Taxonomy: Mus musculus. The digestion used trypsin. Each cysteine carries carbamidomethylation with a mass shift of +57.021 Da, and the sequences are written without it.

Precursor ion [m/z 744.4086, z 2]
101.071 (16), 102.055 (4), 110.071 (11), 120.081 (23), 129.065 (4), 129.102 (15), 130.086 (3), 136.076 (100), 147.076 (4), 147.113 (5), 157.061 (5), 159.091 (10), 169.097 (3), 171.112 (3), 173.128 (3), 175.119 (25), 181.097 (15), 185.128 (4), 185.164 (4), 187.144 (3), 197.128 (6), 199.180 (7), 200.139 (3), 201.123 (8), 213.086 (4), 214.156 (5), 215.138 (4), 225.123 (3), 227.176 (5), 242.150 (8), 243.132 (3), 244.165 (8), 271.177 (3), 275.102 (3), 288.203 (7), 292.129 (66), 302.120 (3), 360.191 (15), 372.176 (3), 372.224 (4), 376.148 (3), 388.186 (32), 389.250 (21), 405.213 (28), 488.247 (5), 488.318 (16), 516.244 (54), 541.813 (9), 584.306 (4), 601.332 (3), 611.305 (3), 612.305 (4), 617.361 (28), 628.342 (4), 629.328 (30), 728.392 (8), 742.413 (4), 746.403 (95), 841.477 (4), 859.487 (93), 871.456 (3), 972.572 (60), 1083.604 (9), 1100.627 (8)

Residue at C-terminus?
Residue: arginine (R).

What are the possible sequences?
(-17.03)-QLYQLIEEVTLR, near certain, 99%

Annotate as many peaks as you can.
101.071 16 immonium Q
102.055 4 immonium E
110.071 11 ?
120.081 23 ?
129.065 4 ?
129.102 15 ?
130.086 3 ?
136.076 100 immonium Y
147.076 4 ?
147.113 5 ?
157.061 5 ?
159.091 10 ?
169.097 3 ?
171.112 3 ?
173.128 3 internal-VT-CO
175.119 25 y1
181.097 15 ?
185.128 4 ?
185.164 4 ?
187.144 3 internal-TL-CO
197.128 6 a2
199.180 7 internal-LI-CO
200.139 3 ?
201.123 8 internal-VT
213.086 4 ?
214.156 5 internal-QL-CO
215.138 4 internal-TL
225.123 3 b2
227.176 5 internal-LI
242.150 8 internal-QL
243.132 3 internal-IE
244.165 8 ?
271.177 3 y2-NH3
275.102 3 ?
288.203 7 y2
292.129 66 internal-YQ
302.120 3 ?
360.191 15 a3
372.176 3 internal-IEE
372.224 4 y3-NH3
376.148 3 ?
388.186 32 b3
389.250 21 y3
405.213 28 internal-LYQ
488.247 5 a4
488.318 16 y4
516.244 54 b4
541.813 9 y9-H2O++
584.306 4 ?
601.332 3 a5
611.305 3 ?
612.305 4 b5-NH3
617.361 28 y5
628.342 4 ?
629.328 30 b5
728.392 8 y6-H2O
742.413 4 b6
746.403 95 y6
841.477 4 y7-H2O
859.487 93 y7
871.456 3 b7
972.572 60 y8
1083.604 9 y9-NH3
1100.627 8 y9

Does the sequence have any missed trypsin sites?
None were missed.